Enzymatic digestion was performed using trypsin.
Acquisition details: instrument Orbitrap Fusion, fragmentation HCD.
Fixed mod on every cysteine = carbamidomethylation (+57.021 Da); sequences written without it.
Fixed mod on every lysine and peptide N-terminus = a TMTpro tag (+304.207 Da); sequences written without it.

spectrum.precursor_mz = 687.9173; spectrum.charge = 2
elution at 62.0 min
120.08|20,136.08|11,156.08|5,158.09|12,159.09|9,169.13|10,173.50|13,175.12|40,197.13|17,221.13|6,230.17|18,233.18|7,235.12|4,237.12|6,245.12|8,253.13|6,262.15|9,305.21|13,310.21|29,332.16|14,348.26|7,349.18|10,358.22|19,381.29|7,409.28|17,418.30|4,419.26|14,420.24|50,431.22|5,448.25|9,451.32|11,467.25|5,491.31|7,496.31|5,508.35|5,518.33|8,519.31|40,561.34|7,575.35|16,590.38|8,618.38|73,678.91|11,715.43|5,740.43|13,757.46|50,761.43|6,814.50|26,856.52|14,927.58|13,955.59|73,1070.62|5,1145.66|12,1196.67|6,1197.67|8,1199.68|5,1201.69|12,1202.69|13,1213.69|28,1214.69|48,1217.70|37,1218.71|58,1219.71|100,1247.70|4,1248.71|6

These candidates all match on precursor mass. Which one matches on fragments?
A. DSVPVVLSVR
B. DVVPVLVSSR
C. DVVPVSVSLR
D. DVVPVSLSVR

Choice B (DVVPVLVSSR). Series b and y, matched ions: 3 for A, 14 for B, 10 for C and 10 for D.

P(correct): 99%
Peak labels: {"158.09": "y1-NH3", "169.13": "int. VP-CO", "175.12": "y1", "197.13": "int. VP", "245.12": "y2-NH3", "262.15": "y2", "305.21": "intact tag", "310.21": "int. PVL", "332.16": "y3-NH3", "349.18": "y3", "409.28": "int. VPVL", "420.24": "b1", "431.22": "y4-NH3", "448.25": "y4", "491.31": "a2", "496.31": "int. PVLVS", "519.31": "b2", "561.34": "y5", "590.38": "a3", "618.38": "b3", "678.91": "p-H2O^2", "715.43": "b4", "740.43": "y7-NH3", "757.46": "y7", "814.50": "b5", "856.52": "y8", "927.58": "b6", "955.59": "y9"}